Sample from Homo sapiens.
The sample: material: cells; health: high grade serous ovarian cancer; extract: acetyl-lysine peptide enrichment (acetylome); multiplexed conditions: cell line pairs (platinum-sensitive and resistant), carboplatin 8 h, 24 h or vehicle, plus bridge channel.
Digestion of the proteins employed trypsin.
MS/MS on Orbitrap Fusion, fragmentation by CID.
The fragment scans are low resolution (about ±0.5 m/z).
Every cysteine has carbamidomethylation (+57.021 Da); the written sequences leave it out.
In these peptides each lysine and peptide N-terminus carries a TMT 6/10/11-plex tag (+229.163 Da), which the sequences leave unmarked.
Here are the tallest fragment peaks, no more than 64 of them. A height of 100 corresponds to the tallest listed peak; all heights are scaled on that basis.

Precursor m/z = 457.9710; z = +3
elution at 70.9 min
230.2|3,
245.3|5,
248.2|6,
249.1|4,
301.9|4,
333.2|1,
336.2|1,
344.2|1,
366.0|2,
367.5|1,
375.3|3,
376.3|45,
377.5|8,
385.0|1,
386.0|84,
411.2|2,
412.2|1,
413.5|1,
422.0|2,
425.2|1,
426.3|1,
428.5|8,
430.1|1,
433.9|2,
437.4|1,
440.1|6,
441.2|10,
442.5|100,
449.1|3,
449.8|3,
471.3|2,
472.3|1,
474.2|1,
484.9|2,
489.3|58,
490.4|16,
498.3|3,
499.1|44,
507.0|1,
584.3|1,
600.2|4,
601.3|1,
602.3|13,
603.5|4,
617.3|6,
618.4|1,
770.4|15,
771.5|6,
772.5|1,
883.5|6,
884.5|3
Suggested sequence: ATSIPAILK
Confidence in the match: 80%
Other candidates: LIQADILK (confidence 5%)
Observed mass: 1370.891 Da
Interpreted peaks for the first candidate:
230.2|3 <?>,
245.3|5 <?>,
248.2|6 <?>,
249.1|4 <?>,
301.9|4 <?>,
333.2|1 <?>,
336.2|1 <?>,
344.2|1 <?>,
366.0|2 <?>,
367.5|1 <?>,
375.3|3 <?>,
376.3|45 <y1>,
377.5|8 <?>,
385.0|1 <?>,
386.0|84 <y5²⁺ or b6²⁺>,
411.2|2 <?>,
412.2|1 <?>,
413.5|1 <?>,
422.0|2 <?>,
425.2|1 <?>,
426.3|1 <?>,
428.5|8 <?>,
430.1|1 <?>,
433.9|2 <?>,
437.4|1 <?>,
440.1|6 <?>,
441.2|10 <?>,
442.5|100 <y6²⁺ or b7²⁺>,
449.1|3 <?>,
449.8|3 <?>,
471.3|2 <?>,
472.3|1 <?>,
474.2|1 <?>,
484.9|2 <?>,
489.3|58 <y2 or b3>,
490.4|16 <?>,
498.3|3 <?>,
499.1|44 <b8²⁺>,
507.0|1 <?>,
584.3|1 <?>,
600.2|4 <?>,
601.3|1 <?>,
602.3|13 <b4 or y3>,
603.5|4 <?>,
617.3|6 <?>,
618.4|1 <?>,
770.4|15 <b6 or y5>,
771.5|6 <?>,
772.5|1 <?>,
883.5|6 <?>,
884.5|3 <?>